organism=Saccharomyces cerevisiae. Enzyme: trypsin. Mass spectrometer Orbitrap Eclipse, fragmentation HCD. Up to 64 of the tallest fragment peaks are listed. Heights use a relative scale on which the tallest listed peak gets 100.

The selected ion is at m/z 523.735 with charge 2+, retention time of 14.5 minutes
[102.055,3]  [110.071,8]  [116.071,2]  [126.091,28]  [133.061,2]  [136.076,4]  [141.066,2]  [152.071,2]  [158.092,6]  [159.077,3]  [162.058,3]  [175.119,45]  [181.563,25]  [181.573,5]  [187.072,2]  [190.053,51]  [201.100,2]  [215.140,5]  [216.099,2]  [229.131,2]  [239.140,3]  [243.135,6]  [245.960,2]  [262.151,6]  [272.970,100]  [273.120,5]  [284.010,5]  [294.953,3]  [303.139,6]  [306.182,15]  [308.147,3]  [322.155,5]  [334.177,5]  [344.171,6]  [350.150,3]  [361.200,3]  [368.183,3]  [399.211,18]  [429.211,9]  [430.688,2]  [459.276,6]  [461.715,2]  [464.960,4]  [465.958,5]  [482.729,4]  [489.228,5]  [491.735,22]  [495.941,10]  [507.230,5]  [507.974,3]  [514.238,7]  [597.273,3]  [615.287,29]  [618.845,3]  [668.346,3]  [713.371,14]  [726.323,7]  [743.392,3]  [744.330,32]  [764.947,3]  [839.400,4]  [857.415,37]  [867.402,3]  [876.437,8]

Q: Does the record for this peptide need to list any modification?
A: Yes, this peptide carries acetylation on the N-terminus and oxidation on M1.

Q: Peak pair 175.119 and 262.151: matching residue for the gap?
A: A difference of 87.032 is observed; it matches serine (S), residue mass 87.032.

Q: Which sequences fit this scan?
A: [+42.0106]-M[+15.9949]LETDHSR (confidence 0.99)

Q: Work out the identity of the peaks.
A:
m/z 102.055: Imm-E
m/z 110.071: Imm-H
m/z 158.092: y1-NH3+
m/z 162.058: a1+
m/z 175.119: y1+
m/z 190.053: b1+
m/z 215.140: int LE-CO
m/z 239.140: b2-CH4SO+
m/z 243.135: int LE
m/z 262.151: y2+
m/z 303.139: b2+
m/z 308.147: y5++
m/z 368.183: b3-CH4SO+
m/z 399.211: y3+
m/z 429.211: y7++
m/z 491.735: parent-CH4SO++
m/z 514.238: y4+
m/z 597.273: y5-H2O+
m/z 615.287: y5+
m/z 726.323: y6-H2O+
m/z 744.330: y6+
m/z 839.400: y7-H2O+
m/z 857.415: y7+